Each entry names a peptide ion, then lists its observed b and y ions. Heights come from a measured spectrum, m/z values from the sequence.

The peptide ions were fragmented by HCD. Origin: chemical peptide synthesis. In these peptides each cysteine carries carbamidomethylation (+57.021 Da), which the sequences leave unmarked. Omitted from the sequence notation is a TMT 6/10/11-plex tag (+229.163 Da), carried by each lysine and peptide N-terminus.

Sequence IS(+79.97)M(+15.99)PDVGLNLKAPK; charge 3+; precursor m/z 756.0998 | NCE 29
<pre>
343.254:43% b1
376.276:30% y1
451.315:24% y4++
473.328:72% y2
507.857:21% y5++
510.253:29% b2
544.366:34% y3
564.879:27% y6++
621.421:8% y7++
649.932:25% y8++
657.288:11% b3
699.466:93% y9++
805.506:100% y11++
861.967:9% b11++
869.368:16% b5
879.023:32% y12++
897.485:12% b12++
901.624:12% y4
962.523:9% y13++
</pre>

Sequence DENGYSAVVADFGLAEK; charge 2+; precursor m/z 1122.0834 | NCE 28
<pre>
345.197:33% b1
376.276:67% y1
576.355:33% y3
746.461:33% y5
808.367:33% b5
893.529:100% y6
966.437:33% b7
1065.505:67% b8
1079.593:67% y8
1164.573:33% b9
1178.662:67% y9
1350.637:67% b11
</pre>

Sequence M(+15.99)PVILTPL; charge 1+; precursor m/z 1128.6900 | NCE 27
<pre>
229.155:3% y2
330.202:2% y3
377.206:31% b1
474.258:1% b2
573.327:20% b3
686.411:38% b4
752.492:10% y7
799.495:48% b5
900.543:100% b6
</pre>

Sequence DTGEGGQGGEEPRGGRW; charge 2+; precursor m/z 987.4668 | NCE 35
<pre>
345.197:20% b1
418.220:1% y3
446.245:6% b2
475.241:11% y4
503.266:5% b3
632.309:16% b4
643.305:2% y12++
671.816:13% y13++
689.330:4% b5
728.395:38% y6
736.337:2% y14++
746.352:4% b6
750.350:2% b13++
764.848:4% y15++
807.371:4% b15++
815.372:100% y16++
857.438:7% y7
874.410:7% b7
885.422:35% b16++
931.432:3% b8
988.453:7% b9
1117.496:13% b10
1246.538:26% b11
1342.625:5% y13
1499.692:2% b13
1613.735:1% b15
1629.736:3% y16
</pre>

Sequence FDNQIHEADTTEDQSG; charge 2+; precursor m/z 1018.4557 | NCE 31
<pre>
377.239:6% b1
492.266:38% b2
592.799:34% b8++
606.308:8% b3
650.312:81% b9++
700.836:29% b10++
734.367:57% b4
751.360:12% b11++
815.881:27% b12++
847.451:93% b5
873.394:100% b13++
937.424:39% b14++
980.940:12% b15++
984.510:50% b6
1113.553:36% b7
1184.590:15% b8
1189.460:13% y11
1299.617:21% b9
1400.664:6% b10
</pre>

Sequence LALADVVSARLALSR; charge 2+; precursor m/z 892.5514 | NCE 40
<pre>
175.119:43% y1
262.151:7% y2
343.254:98% b1
375.235:3% y3
414.291:96% b2
446.272:8% y4
527.375:44% b3
536.335:40% y10++
559.356:16% y5
598.413:24% b4
613.377:10% b10++
629.367:5% y12++
705.438:7% b12++
713.440:100% b5
715.457:4% y6
721.428:4% y14++
761.980:7% b13++
786.494:4% y7
805.496:17% b14++
812.508:34% b6
873.526:5% y8
911.576:25% b7
972.595:5% y9
998.608:7% b8
1069.646:4% b9
1071.663:31% y10
1186.690:7% y11
1225.747:4% b10
1257.727:10% y12
1409.868:4% b12
1441.849:8% y14
1609.984:16% b14
</pre>

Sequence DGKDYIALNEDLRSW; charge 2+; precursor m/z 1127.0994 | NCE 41
<pre>
205.097:6% y1
292.129:14% y2
345.197:22% b1
402.219:4% b2
448.230:7% y3
561.314:100% y4
611.348:17% b7++
667.890:6% b8++
676.341:10% y5
724.911:5% b9++
759.477:6% b3
789.432:2% b10++
805.384:3% y6
846.946:9% b11++
874.503:34% b4
919.427:3% y7
955.004:4% y14++
981.538:1% b13++
1032.511:2% y8
1037.567:11% b5
1103.548:4% y9
1150.651:6% b6
1216.632:2% y10
1221.688:3% b7
1379.695:10% y11
</pre>

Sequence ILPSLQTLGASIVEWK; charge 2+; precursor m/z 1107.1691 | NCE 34
<pre>
343.254:90% b1
376.276:30% y1
456.338:100% b2
553.391:2% b3
562.355:46% y2
640.423:13% b4
691.398:30% y3
753.507:14% b5
790.466:24% y4
879.504:3% y14++
881.566:18% b6
903.550:9% y5
936.046:3% y15++
982.613:14% b7
990.582:20% y6
1061.619:10% y7
1095.698:11% b8
1118.641:36% y8
1152.719:7% b9
1223.756:9% b10
1231.725:15% y9
1310.788:9% b11
1332.772:18% y10
1423.872:4% b12
1460.831:11% y11
1522.941:6% b13
1573.915:4% y12
1651.983:7% b14
1660.947:4% y13
1758.000:37% y14
1838.062:2% b15
1871.084:8% y15
</pre>

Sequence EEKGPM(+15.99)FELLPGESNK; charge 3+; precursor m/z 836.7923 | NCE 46
<pre>
359.213:50% b1
376.276:80% y1
423.260:24% b3++
430.737:9% y6++
451.771:59% b4++
488.255:59% b2
490.319:39% y2
500.297:38% b5++
573.815:26% b6++
577.351:64% y3
647.349:6% b7++
706.393:21% y4
711.871:15% b8++
763.415:58% y5
845.513:20% b3
860.468:100% y6
902.535:17% b4
973.552:12% y7
</pre>

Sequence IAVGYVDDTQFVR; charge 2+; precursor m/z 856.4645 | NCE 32
<pre>
175.119:51% y1
343.254:83% b1
414.291:67% b2
513.360:64% b3
570.381:22% b4
650.362:100% y5
733.445:28% b5
765.389:52% y6
832.513:17% b6
947.540:29% b7
979.484:13% y8
1062.567:37% b8
1142.548:9% y9
1199.569:34% y10
1298.638:9% y11
1369.675:29% y12
</pre>

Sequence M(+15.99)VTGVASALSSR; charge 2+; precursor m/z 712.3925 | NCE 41
<pre>
175.119:74% y1
262.151:18% y2
349.183:13% y3
377.206:23% b1
462.267:12% y4
476.274:7% b2
533.304:25% y5
577.322:5% b3
620.336:17% y6
634.343:13% b4
691.373:26% y7
733.412:13% b5
790.442:11% y8
804.449:6% b6
847.463:100% y9
891.481:6% b7
948.511:63% y10
962.518:6% b8
1047.579:53% y11
</pre>

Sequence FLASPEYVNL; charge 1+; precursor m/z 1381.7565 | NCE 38
<pre>
246.145:3% y2
377.239:100% b1
490.323:92% b2
561.360:89% b3
648.392:58% b4
734.372:1% y6
745.445:1% b5
874.487:27% b6
1037.551:10% b7
1136.619:2% b8
</pre>